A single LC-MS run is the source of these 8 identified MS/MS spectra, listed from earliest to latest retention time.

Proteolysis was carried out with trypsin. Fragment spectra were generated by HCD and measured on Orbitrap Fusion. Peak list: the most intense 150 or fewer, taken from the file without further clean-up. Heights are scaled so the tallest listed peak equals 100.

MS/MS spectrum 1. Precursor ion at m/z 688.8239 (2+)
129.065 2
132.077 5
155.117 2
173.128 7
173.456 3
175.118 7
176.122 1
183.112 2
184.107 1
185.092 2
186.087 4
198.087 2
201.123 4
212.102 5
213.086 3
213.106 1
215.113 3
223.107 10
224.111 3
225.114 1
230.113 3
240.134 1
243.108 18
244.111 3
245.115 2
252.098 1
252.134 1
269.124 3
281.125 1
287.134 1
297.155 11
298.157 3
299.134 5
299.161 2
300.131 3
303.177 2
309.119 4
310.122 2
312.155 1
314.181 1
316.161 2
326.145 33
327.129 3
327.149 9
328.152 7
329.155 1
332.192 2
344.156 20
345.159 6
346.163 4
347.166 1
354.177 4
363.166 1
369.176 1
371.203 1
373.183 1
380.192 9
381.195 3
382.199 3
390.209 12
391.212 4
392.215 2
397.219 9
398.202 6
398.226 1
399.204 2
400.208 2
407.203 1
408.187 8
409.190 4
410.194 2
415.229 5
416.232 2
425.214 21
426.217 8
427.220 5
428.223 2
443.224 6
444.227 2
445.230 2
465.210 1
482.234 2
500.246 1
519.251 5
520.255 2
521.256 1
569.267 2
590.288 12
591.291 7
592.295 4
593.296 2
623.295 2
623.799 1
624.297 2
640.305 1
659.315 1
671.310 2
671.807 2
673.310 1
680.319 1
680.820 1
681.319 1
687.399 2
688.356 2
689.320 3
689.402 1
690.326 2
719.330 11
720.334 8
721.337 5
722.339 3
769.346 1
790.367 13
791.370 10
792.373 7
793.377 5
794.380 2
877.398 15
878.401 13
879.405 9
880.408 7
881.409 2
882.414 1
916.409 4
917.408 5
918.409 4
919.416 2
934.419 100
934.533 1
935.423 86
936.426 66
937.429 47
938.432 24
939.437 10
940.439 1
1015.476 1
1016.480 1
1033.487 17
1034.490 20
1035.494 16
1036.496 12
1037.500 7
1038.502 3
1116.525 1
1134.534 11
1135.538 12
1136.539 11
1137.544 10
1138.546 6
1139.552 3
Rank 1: GGQTVGSAEAESQR (almost certain)
Elemental formula: C53H89N19O24; Measured neutral mass: 1375.633 Da
Peak assignments:
  175.118 y1
  303.177 y2
  390.209 y3
  519.251 y4
  590.288 y5
  719.330 y6
  790.367 y7
  877.398 y8
  934.419 y9
  1033.487 y10
  1134.534 y11
  243.108 b3
  344.156 b4
  443.224 b5
  500.246 b6
  373.183 y3-17
  916.409 y9-18
  1015.476 y10-18
  1116.525 y11-18
  326.145 b4-18
  327.129 b4-17
  425.214 b5-18
  482.234 b6-18
  569.267 b7-18
  640.305 b8-18
  769.346 b9-18
  215.113 a3
  316.161 a4
  415.229 a5
  173.128 TV-28 internal
  183.112 TV-18 internal
  186.087 GQ internal
  201.123 TV internal
  212.102 QT-18 internal
  230.113 QT internal
  269.124 GQT-18 internal
  287.134 GQT internal
  176.122 y1 13C
  213.106 QT-18 internal 13C
  244.111 b3 13C
  327.149 b4-18 13C
  345.159 b4 13C
  391.212 y3 13C
  392.215 y3 13C2
  416.232 a5 13C
  426.217 b5-18 13C
  444.227 b5 13C
  520.255 y4 13C
  521.256 y4 13C2
  591.291 y5 13C
  592.295 y5 13C2
  593.296 y5 13C3
  720.334 y6 13C
  721.337 y6 13C2
  722.339 y6 13C3
  791.370 y7 13C
  792.373 y7 13C2
  793.377 y7 13C3
  878.401 y8 13C
  879.405 y8 13C2
  880.408 y8 13C3
  917.408 y9-18 13C
  918.409 y9-18 13C2
  919.416 y9-18 13C3
  935.423 y9 13C
  936.426 y9 13C2
  937.429 y9 13C3
  1016.480 y10-18 13C
  1034.490 y10 13C
  1035.494 y10 13C2
  1036.496 y10 13C3
  1135.538 y11 13C
  1136.539 y11 13C2
  1137.544 y11 13C3

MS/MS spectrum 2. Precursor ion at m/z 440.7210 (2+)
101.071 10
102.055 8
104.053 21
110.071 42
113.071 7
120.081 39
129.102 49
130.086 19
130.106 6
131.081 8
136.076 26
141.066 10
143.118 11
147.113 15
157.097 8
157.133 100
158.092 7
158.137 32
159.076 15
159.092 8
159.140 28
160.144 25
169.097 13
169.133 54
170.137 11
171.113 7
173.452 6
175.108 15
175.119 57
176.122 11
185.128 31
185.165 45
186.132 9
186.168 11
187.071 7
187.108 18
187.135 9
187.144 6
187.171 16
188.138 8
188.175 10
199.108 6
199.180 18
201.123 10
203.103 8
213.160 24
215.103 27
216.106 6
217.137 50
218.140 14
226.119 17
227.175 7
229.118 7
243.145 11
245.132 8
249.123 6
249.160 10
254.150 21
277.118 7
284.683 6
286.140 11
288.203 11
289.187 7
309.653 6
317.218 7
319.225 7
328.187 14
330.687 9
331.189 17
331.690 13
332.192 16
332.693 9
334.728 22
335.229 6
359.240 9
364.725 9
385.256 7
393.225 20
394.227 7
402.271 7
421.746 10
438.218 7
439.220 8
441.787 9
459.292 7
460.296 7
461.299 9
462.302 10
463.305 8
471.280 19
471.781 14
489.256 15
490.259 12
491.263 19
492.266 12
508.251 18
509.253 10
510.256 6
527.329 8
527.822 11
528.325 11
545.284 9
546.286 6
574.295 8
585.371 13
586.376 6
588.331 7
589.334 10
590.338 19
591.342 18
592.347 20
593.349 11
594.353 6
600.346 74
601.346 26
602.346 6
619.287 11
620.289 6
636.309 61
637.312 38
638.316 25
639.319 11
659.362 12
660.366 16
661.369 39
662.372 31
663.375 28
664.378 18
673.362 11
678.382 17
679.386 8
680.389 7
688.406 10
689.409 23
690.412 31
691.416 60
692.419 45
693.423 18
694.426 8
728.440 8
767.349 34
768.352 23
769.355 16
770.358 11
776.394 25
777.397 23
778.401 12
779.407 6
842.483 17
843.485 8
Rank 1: IMQDAFR (almost certain)
Elemental formula: C38H61N11O11S; Measured neutral mass: 879.427 Da
Peak assignments:
  175.119 y1
  393.225 y3
  508.251 y4
  636.309 y5
  767.349 y6
  245.132 b2
  158.092 y1-17
  619.287 y5-17
  309.653 y5-18(2+)
  217.137 a2
  101.071 imm Q
  104.053 imm M
  120.081 imm F
  176.122 y1 13C
  218.140 a2 13C
  394.227 y3 13C
  509.253 y4 13C
  510.256 y4 13C2
  620.289 y5-17 13C
  637.312 y5 13C
  638.316 y5 13C2
  639.319 y5 13C3
  768.352 y6 13C
  769.355 y6 13C2
  770.358 y6 13C3

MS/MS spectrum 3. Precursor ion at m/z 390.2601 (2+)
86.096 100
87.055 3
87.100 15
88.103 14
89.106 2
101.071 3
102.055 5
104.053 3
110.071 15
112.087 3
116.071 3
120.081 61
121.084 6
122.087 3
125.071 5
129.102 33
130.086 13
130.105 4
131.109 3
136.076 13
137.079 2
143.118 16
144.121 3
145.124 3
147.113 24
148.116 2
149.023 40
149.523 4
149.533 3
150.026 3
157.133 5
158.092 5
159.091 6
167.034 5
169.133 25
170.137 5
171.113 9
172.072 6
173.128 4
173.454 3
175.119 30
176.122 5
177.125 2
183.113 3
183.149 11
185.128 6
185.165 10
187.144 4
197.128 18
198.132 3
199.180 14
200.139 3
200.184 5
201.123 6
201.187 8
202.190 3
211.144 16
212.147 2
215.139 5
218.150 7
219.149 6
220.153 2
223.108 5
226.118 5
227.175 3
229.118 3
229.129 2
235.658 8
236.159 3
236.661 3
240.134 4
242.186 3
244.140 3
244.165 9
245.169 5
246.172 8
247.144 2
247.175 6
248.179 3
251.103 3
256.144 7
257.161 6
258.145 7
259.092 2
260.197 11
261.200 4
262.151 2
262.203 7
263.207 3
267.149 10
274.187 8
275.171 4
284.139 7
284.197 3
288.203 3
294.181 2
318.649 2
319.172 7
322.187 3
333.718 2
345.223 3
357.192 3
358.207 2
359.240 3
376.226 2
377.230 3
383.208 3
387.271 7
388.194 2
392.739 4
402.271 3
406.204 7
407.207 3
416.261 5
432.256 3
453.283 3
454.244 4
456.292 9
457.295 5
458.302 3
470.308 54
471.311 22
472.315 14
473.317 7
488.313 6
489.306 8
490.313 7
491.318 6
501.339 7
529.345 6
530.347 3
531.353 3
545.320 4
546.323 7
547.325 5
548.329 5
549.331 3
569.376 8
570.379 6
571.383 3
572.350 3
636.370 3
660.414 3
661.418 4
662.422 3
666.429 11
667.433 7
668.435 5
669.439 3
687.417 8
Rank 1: LPVPVVR (almost certain)
Elemental formula: C37H66N10O8; Measured neutral mass: 778.506 Da
Peak assignments:
  175.119 y1
  274.187 y2
  470.308 y4
  235.658 y4(2+)
  569.376 y5
  666.429 y6
  333.718 y6(2+)
  211.144 b2
  158.092 y1-17
  257.161 y2-17
  453.283 y4-17
  183.149 a2
  294.181 PVP internal
  86.096 imm L/I
  112.087 imm R-17
  87.100 imm L/I 13C
  176.122 y1 13C
  212.147 b2 13C
  236.159 y4(2+) 13C
  471.311 y4 13C
  472.315 y4 13C2
  473.317 y4 13C3
  667.433 y6 13C
  668.435 y6 13C2
  669.439 y6 13C3

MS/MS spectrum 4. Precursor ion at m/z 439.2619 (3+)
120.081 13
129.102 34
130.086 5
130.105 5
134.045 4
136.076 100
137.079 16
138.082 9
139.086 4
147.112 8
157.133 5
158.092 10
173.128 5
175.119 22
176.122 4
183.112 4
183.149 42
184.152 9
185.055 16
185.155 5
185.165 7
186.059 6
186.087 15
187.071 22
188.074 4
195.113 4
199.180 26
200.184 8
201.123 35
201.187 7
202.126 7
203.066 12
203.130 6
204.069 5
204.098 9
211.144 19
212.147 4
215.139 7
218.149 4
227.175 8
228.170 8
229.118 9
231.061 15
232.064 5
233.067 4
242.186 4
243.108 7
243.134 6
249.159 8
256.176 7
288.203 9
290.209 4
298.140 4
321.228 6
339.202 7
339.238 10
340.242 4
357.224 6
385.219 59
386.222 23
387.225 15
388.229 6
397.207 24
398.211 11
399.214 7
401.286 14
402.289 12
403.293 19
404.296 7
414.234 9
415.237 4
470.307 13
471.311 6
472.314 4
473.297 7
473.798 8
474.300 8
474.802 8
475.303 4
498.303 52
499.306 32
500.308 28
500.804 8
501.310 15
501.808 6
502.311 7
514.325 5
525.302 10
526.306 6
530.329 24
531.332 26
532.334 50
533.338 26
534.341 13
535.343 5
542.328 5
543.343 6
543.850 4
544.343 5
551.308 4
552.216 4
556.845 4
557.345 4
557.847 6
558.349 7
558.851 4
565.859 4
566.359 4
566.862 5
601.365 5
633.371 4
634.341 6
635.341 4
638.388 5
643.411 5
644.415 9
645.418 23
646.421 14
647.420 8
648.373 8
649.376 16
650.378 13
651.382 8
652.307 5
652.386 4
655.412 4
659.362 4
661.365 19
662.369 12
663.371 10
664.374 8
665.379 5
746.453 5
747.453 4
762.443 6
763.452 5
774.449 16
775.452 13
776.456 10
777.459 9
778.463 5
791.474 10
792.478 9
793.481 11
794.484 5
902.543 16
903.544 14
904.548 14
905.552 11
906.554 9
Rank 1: RVEIYLKPIQG (almost certain)
Elemental formula: C61H102N16O16; Measured neutral mass: 1314.764 Da
Peak assignments:
  204.098 y2
  414.234 y4
  542.328 y5
  655.412 y6
  387.225 y10(3+)
  256.176 b2
  385.219 b3
  498.303 b4
  661.365 b5
  774.449 b6
  902.543 b7
  556.845 b9(2+)
  186.087 y2-18
  187.071 y2-17
  397.207 y4-17
  525.302 y5-17
  638.388 y6-17
  120.081 b2-17(2+)
  357.224 a3
  470.307 a4
  633.371 a5
  746.453 a6
  339.202 PIQ internal
  339.238 LKP internal
  136.076 imm Y
  137.079 imm Y 13C
  188.074 y2-17 13C
  340.242 LKP internal 13C
  386.222 b3 13C
  398.211 y4-17 13C
  415.237 y4 13C
  471.311 a4 13C
  499.306 b4 13C
  526.306 y5-17 13C
  557.345 b9(2+) 13C
  662.369 b5 13C
  663.371 b5 13C2
  664.374 b5 13C3
  747.453 a6 13C
  775.452 b6 13C
  776.456 b6 13C2
  777.459 b6 13C3
  903.544 b7 13C
  904.548 b7 13C2
  905.552 b7 13C3

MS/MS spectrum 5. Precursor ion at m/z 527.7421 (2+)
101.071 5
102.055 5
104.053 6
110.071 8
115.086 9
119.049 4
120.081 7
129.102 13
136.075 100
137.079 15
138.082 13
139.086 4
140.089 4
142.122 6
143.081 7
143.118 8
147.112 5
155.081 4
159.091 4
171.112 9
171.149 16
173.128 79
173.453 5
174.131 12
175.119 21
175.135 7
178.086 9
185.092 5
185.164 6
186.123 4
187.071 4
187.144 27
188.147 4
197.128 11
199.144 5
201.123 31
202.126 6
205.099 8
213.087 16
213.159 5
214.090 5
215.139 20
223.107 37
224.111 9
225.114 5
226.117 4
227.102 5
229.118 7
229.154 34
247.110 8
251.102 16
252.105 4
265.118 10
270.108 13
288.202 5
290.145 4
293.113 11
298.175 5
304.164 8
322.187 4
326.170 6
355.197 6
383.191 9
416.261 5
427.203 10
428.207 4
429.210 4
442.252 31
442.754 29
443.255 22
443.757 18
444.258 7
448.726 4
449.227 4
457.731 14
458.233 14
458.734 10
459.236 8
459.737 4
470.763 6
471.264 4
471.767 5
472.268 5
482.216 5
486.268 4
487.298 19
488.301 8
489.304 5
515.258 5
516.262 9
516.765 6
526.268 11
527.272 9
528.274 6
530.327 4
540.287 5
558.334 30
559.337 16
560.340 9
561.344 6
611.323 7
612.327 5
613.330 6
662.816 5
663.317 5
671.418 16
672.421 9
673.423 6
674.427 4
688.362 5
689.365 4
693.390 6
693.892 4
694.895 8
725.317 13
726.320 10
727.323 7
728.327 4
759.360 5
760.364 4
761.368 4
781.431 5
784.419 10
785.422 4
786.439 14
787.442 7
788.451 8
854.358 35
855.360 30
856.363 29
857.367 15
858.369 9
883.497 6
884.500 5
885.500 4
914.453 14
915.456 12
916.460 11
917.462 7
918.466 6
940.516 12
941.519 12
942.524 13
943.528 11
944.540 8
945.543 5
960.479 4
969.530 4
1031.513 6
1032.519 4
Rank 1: TVEGWC[Carbamidomethyl]FR (almost certain)
Elemental formula: C47H67N13O13S; Measured neutral mass: 1053.470 Da
Peak assignments:
  175.119 y1
  322.187 y2
  482.216 y3
  725.317 y5
  854.358 y6
  201.123 b2
  173.128 a2
  102.055 imm E
  120.081 imm F
  159.091 imm W
  174.131 a2 13C
  202.126 b2 13C
  726.320 y5 13C
  727.323 y5 13C2
  728.327 y5 13C3
  855.360 y6 13C
  856.363 y6 13C2
  857.367 y6 13C3

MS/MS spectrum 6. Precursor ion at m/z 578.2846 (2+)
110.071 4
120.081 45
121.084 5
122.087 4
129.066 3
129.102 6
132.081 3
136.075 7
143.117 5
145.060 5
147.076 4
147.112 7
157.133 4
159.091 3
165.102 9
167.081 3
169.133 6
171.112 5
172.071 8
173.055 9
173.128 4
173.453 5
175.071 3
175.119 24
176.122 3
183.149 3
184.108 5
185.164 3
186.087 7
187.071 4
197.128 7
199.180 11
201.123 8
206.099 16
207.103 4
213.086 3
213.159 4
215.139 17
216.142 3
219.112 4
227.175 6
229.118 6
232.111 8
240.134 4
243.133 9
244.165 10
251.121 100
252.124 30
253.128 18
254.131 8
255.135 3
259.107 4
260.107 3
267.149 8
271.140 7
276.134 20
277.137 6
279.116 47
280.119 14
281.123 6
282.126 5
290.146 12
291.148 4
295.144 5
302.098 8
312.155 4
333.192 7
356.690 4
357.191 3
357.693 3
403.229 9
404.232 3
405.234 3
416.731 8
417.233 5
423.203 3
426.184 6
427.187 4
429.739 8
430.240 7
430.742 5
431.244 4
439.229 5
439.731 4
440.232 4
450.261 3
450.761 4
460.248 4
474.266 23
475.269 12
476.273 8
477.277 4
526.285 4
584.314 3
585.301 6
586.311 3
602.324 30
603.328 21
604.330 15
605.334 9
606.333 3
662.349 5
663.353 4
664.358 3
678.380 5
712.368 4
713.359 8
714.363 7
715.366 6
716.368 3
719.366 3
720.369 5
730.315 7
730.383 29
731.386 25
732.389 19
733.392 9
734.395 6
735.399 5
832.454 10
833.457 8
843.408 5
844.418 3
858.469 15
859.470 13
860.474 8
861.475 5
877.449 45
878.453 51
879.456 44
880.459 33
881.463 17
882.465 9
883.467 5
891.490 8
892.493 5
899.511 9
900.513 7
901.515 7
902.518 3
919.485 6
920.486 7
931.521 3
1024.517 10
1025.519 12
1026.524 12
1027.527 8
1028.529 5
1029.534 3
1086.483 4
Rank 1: MFFQQAIDR (almost certain)
Elemental formula: C52H78N14O14S; Measured neutral mass: 1154.555 Da
Peak assignments:
  175.119 y1
  290.146 y2
  403.229 y3
  474.266 y4
  602.324 y5
  730.383 y6
  877.449 y7
  439.229 y7(2+)
  1024.517 y8
  279.116 b2
  426.184 b3
  584.314 y5-18
  585.301 y5-17
  712.368 y6-18
  713.359 y6-17
  356.690 y6-18(2+)
  251.121 a2
  201.123 ID-28 internal
  229.118 ID internal
  267.149 FF-28 internal
  276.134 FQ internal
  295.144 FF internal
  423.203 FFQ internal
  120.081 imm F
  121.084 imm F 13C
  176.122 y1 13C
  252.124 a2 13C
  277.137 FQ internal 13C
  280.119 b2 13C
  281.123 b2 13C2
  291.148 y2 13C
  357.191 y6-18(2+) 13C
  357.693 y6-18(2+) 13C2
  404.232 y3 13C
  439.731 y7(2+) 13C
  440.232 y7(2+) 13C2
  475.269 y4 13C
  603.328 y5 13C
  604.330 y5 13C2
  605.334 y5 13C3
  714.363 y6-17 13C
  715.366 y6-17 13C2
  716.368 y6-17 13C3
  731.386 y6 13C
  732.389 y6 13C2
  733.392 y6 13C3
  1025.519 y8 13C
  1026.524 y8 13C2
  1027.527 y8 13C3

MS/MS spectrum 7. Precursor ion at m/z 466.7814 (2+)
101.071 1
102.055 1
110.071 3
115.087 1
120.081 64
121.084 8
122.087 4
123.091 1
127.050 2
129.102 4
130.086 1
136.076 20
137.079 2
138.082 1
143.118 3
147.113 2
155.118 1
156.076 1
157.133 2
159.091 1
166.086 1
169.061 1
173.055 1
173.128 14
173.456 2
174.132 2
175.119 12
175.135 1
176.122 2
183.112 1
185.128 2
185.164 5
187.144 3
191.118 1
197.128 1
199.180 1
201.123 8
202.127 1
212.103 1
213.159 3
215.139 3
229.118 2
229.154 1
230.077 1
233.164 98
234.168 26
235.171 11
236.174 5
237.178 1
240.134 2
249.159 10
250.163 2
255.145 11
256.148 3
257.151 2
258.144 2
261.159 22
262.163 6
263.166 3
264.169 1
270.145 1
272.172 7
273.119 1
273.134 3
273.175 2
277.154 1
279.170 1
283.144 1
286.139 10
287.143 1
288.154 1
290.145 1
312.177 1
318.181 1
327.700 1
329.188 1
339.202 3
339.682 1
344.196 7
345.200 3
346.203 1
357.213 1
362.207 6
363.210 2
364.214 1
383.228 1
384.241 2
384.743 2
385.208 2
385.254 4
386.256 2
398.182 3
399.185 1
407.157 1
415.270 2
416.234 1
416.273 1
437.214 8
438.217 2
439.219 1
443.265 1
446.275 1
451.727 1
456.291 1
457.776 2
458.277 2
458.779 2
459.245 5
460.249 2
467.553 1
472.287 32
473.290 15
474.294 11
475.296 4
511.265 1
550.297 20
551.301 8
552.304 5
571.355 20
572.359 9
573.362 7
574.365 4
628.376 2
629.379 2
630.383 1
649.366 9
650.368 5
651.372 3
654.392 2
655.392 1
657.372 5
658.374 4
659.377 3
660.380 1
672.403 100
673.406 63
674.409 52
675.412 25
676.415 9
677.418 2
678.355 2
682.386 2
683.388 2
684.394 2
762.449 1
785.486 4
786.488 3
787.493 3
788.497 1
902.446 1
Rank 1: FITVSLPR (almost certain)
Elemental formula: C44H73N11O11; Measured neutral mass: 931.548 Da
Peak assignments:
  175.119 y1
  272.172 y2
  385.254 y3
  472.287 y4
  571.355 y5
  672.403 y6
  785.486 y7
  261.159 b2
  362.207 b3
  255.145 y2-17
  654.392 y6-18
  327.700 y6-18(2+)
  384.241 y7-18(2+)
  344.196 b3-18
  443.265 b4-18
  233.164 a2
  457.776 precursor-18(2+)
  173.128 TV-28 internal
  183.112 TV-18 internal
  187.144 IT-28 internal
  197.128 IT-18 internal
  201.123 TV internal
  215.139 IT internal
  270.145 TVS-18 internal
  288.154 TVS internal
  120.081 imm F
  121.084 imm F 13C
  174.132 TV-28 internal 13C
  176.122 y1 13C
  202.127 TV internal 13C
  234.168 a2 13C
  256.148 y2-17 13C
  262.163 b2 13C
  273.175 y2 13C
  345.200 b3-18 13C
  346.203 b3-18 13C2
  363.210 b3 13C
  384.743 y7-18(2+) 13C
  386.256 y3 13C
  458.277 precursor-18(2+) 13C
  458.779 precursor-18(2+) 13C2
  473.290 y4 13C
  572.359 y5 13C
  655.392 y6-18 13C
  673.406 y6 13C
  674.409 y6 13C2
  675.412 y6 13C3
  786.488 y7 13C
  787.493 y7 13C2
  788.497 y7 13C3

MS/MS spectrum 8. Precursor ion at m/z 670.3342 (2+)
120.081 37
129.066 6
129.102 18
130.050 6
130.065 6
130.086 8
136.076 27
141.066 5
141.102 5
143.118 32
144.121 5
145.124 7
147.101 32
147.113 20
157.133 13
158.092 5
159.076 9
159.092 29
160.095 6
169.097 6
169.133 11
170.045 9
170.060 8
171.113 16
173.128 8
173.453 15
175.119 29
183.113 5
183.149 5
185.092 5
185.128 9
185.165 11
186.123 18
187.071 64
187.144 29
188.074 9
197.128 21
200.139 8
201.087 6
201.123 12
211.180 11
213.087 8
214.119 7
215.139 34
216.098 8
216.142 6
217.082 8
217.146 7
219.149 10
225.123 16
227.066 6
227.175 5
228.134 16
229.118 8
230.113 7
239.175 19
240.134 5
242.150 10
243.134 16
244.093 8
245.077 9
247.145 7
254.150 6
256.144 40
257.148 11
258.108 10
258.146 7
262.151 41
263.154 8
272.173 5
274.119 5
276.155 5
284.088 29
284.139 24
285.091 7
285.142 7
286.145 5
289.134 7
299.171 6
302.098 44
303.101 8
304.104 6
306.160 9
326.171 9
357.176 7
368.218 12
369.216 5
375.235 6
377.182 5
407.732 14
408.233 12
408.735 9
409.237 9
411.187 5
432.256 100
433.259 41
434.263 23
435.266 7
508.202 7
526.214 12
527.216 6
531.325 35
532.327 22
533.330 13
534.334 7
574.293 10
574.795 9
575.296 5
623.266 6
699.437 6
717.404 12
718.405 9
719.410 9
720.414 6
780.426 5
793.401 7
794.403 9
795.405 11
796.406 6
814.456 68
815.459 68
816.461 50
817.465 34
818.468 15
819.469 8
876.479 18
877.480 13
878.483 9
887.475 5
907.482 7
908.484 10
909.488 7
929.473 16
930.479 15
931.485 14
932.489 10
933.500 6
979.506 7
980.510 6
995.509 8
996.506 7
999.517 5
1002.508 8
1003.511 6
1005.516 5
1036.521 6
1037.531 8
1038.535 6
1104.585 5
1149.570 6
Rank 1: [Gln->pyro-Glu]-QLGEDPWVGISR (almost certain)
Elemental formula: C60H90N16O19; Measured neutral mass: 1338.654 Da
Peak assignments:
  175.119 y1
  262.151 y2
  375.235 y3
  432.256 y4
  531.325 y5
  717.404 y6
  814.456 y7
  407.732 y7(2+)
  225.123 b2
  411.187 b4
  526.214 b5
  623.266 b6
  158.092 y1-17
  508.202 b5-18
  197.128 a2
  254.150 a3
  240.134 GIS-18 internal
  258.146 GIS internal
  284.088 GED-18 internal
  302.098 GED internal
  159.092 imm W
  160.095 imm W 13C
  263.154 y2 13C
  285.091 GED-18 internal 13C
  303.101 GED internal 13C
  408.233 y7(2+) 13C
  408.735 y7(2+) 13C2
  409.237 y7(2+) 13C3
  433.259 y4 13C
  434.263 y4 13C2
  435.266 y4 13C3
  527.216 b5 13C
  532.327 y5 13C
  533.330 y5 13C2
  534.334 y5 13C3
  718.405 y6 13C
  815.459 y7 13C
  816.461 y7 13C2
  817.465 y7 13C3